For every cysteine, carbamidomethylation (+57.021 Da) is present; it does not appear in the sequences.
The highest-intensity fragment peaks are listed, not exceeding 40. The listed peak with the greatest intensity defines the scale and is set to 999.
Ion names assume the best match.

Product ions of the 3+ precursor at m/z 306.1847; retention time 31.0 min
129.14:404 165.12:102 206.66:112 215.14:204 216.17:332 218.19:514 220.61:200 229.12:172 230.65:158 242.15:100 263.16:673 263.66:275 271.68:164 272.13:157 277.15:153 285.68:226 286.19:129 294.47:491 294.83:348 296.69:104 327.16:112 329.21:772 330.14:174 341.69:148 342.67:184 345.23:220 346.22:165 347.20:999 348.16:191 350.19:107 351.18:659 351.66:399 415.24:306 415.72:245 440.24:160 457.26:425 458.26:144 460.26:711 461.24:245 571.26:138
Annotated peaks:
y3	347.20
b3	329.21
y4	460.26
y6(2+)	351.18
y2	218.19
y5(2+)	294.47
b4	457.26
y1-H2O	129.14
b2	216.17
y7(2+)	415.24
y4 iso1	461.24
b5(2+) or y5-H2O(2+)	285.68
b4(2+)	229.12
y4(2+)	230.65
b4 iso1	458.26
y5-NH3	571.26
b6(2+)	350.19
b3(2+)	165.12
Rank 1: SKIQLEAK, 99%
Mods: none; Theoretical neutral mass: 915.5389 Da; Backbone bonds with an ion: 6 of 7

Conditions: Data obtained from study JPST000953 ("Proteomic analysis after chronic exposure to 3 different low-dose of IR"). The sample: organism: Oryzias latipes; material: whole body. The proteins had been digested by trypsin. The fragment scans are low resolution (about ±0.5 m/z).